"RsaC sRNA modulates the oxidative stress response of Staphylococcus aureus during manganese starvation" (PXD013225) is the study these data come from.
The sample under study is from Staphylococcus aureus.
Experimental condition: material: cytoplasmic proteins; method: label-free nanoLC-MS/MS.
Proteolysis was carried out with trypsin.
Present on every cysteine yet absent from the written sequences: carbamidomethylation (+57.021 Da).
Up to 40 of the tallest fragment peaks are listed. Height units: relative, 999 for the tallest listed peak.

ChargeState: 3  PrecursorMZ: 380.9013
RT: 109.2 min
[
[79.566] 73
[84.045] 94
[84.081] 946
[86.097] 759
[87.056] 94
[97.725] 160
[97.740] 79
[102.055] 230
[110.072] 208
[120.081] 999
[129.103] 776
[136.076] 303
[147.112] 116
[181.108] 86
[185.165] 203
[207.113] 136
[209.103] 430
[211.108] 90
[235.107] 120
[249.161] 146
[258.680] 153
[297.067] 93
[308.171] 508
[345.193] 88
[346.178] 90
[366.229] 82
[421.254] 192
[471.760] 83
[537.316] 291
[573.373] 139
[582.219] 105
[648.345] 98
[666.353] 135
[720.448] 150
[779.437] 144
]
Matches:
1. AHVIFGGAKLK - 0.99
Mods: none | Molecular formula: C54H89N15O12 | Precursor error: +0.5 ppm | Bonds covered: 6 of 10 | Order not fixed by the main ion series: A1-H2, G7-L10
Peak annotations: 120.081 [imm. F], 84.081 [imm. K-NH3], 129.103 [y1-H2O+], 86.097 [imm. L/I], 308.171 [b3+], 209.103 [b2+], 110.072 [imm. H], 421.254 [b4+], 258.680 [y5++], 720.448 [y7+], 573.373 [y6+], 147.112 [y1+], 181.108 [a2+]